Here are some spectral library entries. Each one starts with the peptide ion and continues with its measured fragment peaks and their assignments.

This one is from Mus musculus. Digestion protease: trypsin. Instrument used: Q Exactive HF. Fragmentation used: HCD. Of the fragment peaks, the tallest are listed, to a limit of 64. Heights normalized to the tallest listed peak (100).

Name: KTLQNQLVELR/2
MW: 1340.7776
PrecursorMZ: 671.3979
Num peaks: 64
120.081 38
129.102 84
130.087 23
136.076 21
145.097 8
147.113 18
158.093 8 y1-NH3
173.092 42
175.119 61 y1
187.144 7
188.071 12
188.092 12
191.118 13
197.129 9
201.124 8
205.118 8
212.138 10 b2-H2O
219.114 11
226.120 13
230.151 8 b2
237.125 9
242.151 14
244.131 37
244.164 10
255.146 19
265.118 18
272.173 12
288.203 40 y2
294.183 17
297.159 10
313.189 10
315.166 36
325.190 8
341.185 10
369.220 10
378.205 12
396.229 8
407.266 9
414.238 13
416.264 10
417.254 25 y3
471.298 17 b4
516.320 13 y4
529.305 11
573.342 12
629.401 14 y5
660.369 20
662.393 10 prec-H2O^2+
662.888 14 prec-NH3^2+
757.466 9 y6
788.421 23
859.465 45
860.456 8
871.498 37 y7
872.515 19
913.467 8
930.502 100
999.562 34 y8
1029.574 34
1100.610 8
1112.649 35 y9
1171.656 7
1196.667 8 y10-NH3
1213.690 38 y10
Assignment confidence: 99%

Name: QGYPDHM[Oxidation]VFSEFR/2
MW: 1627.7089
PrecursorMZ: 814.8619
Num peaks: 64
120.081 29 immonium F
129.102 35
130.087 18
136.076 35 immonium Y
147.113 17
158.092 11 a2
168.077 26 b2-H2O
175.119 59 y1
186.087 26 b2
201.123 9
213.087 11 int PD
242.150 16
288.204 10
322.187 45 y2
329.192 15
331.140 15 b3-H2O
332.122 12 b3-NH3
349.150 27 b3
350.148 11 int PDH
375.234 10
399.230 14
502.751 20 y8-CH4SO^2+
516.315 12
534.750 15 y8^2+
538.263 15 y4
543.219 11 b5-H2O
599.787 8
608.790 31 y10-CH4SO^2+
631.784 7 y10-H2O^2+
632.282 8 y10-NH3^2+
640.790 36 y10^2+
653.263 13
658.213 14
681.259 14 b6-NH3
685.328 26 y5
686.209 9
690.315 9
739.365 7
750.352 7
764.303 8
765.339 13
773.857 33
774.353 100
779.471 13
783.360 7
784.400 36 y6
792.402 8
793.408 14
796.361 9
805.389 8
805.857 22 prec-H2O^2+
806.352 59 prec-NH3^2+
867.437 39 y7-CH4SO
898.439 14
931.432 14 y7
942.473 18
1004.499 28 y8-CH4SO
1068.503 13 y8
1112.510 10
1119.520 10 y9-CH4SO
1158.599 7
1216.575 39 y10-CH4SO
1280.581 17 y10
1455.681 9
Assignment confidence: 99%

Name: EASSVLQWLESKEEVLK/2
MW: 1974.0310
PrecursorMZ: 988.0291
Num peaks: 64
120.081 100
129.102 94 y1-H2O
130.087 40 y1-NH3
136.076 61
143.119 27
147.113 60 y1
159.092 31 immonium W
173.130 28
175.119 75
183.149 46
185.093 22
187.145 25
201.125 32
211.144 47
215.140 27
228.136 27
230.115 21
231.063 24
235.119 20
242.151 29
243.136 27
244.168 26
246.099 34
253.131 29
260.198 33 y2
273.074 32
288.205 27
311.137 30
353.184 27
357.142 21 b4-H2O
370.212 29
388.098 48
438.204 21
446.106 51
456.208 27 b5-H2O
466.306 20
473.194 25
501.184 63
504.116 21
559.195 28
572.220 91
573.214 40
630.222 39
643.253 69
644.266 34
832.479 22 y7
882.424 24
961.521 21 y8
966.478 28
969.486 28
970.505 46
979.014 30 prec-H2O^2+
1074.619 31 y9
1247.665 20
1260.703 45 y10
1261.687 31
1298.665 21
1342.719 60
1371.733 23 y11-NH3
1388.749 31 y11
1405.711 21
1406.718 63
1501.833 33 y12
1502.816 22
Assignment confidence: 90%

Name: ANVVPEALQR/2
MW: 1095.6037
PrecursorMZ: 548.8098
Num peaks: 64
120.081 15
129.066 3
129.102 20
130.087 7
132.066 11
136.076 18
141.066 4
147.113 11
155.081 3
158.092 8 a2
169.060 8 b2-NH3
175.119 33 y1
183.150 4
185.165 9
186.088 67 b2
187.144 5
197.129 5 int VP
199.181 6
201.123 4
209.106 4
213.160 3
215.139 6
219.097 6
226.118 3
227.176 4
233.165 5
235.144 5
240.134 8
244.166 8
257.161 7 a3
261.160 5
262.056 4
271.176 7
285.156 48 b3
288.203 4
298.139 3 int PEA
305.162 5
329.189 3
339.203 4
357.202 7 y6^2+
370.723 3
375.140 6
412.257 6
419.252 9
484.212 4
487.299 11 y4
514.272 4
573.286 3
616.342 3 y5
620.301 6
648.308 4
653.396 5
696.369 4 y6-NH3
713.394 100 y6
740.449 4
749.355 4
812.463 18 y7
834.433 7
850.408 8
870.446 6
883.496 4
887.483 3
911.538 6 y8
937.432 3
Assignment confidence: 98%

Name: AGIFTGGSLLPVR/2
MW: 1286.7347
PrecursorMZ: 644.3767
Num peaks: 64
120.081 80 immonium F
129.102 17
130.086 11
136.076 20
143.118 12 int GI-CO
147.113 12
155.081 12
157.133 7
158.045 11
159.092 9
169.133 10 int PV-CO
171.113 7 int GI
173.129 7 int SL-CO
175.119 29 y1
176.107 7
183.149 7 int LP-CO
185.129 6
197.129 13 int PV
201.123 14 int SL
211.144 9 int LP
212.102 6
214.155 6 a3
214.268 14
219.149 12
221.128 11 int FT-CO
229.118 6
231.061 7
231.112 8 int FT-H2O
233.165 10 int IF-CO
242.150 34 b3
249.122 14 int FT
256.165 6
260.196 8
261.158 10 int IF
268.165 7
269.162 6
302.148 8
312.156 16
325.187 6
354.213 12 y3-NH3
361.225 6
371.240 35 y3
388.098 14
416.261 6
440.264 6
474.190 6
484.325 16 y4
514.796 7 y10-H2O^2+
537.314 28
597.407 9 y5
656.404 6
669.875 10
675.403 9
684.439 11 y6
705.396 9
705.893 10
707.418 6
741.465 26 y7
798.485 100 y8
881.516 6 y9-H2O
899.531 99 y9
956.525 9
1028.587 7 y10-H2O
1046.599 43 y10
Assignment confidence: 99%

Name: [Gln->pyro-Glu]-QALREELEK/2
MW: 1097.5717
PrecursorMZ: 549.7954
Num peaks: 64
120.081 44
129.102 53 y1-H2O
130.086 24 y1-NH3
136.076 100
141.102 25
147.113 35 y1
154.098 7
155.081 12 a2
158.092 9
159.092 19
171.112 6
173.129 9
175.119 32
182.092 7
183.076 8 b2
186.087 11
199.181 8
201.123 7
202.107 10
214.041 9
214.072 10
214.091 6
221.128 7
239.114 13
240.098 13
258.145 10 y2-H2O
272.172 60
275.126 24
278.113 13
283.142 8
311.135 10
324.145 10
388.702 8
397.710 17
419.697 14
437.228 15
461.202 11
470.221 12
484.214 20
486.268 35
501.753 6
532.277 10
533.204 8
644.332 9
645.275 7
657.324 14
658.297 7
663.295 12
675.337 6
691.314 8
709.321 8
710.346 25 b6
714.395 9
715.386 8
771.364 6
786.354 8
800.345 11
804.399 7
823.430 20 b7
924.478 13 a8
952.477 20 b8
968.409 11
970.483 7
985.444 11
Assignment confidence: 95%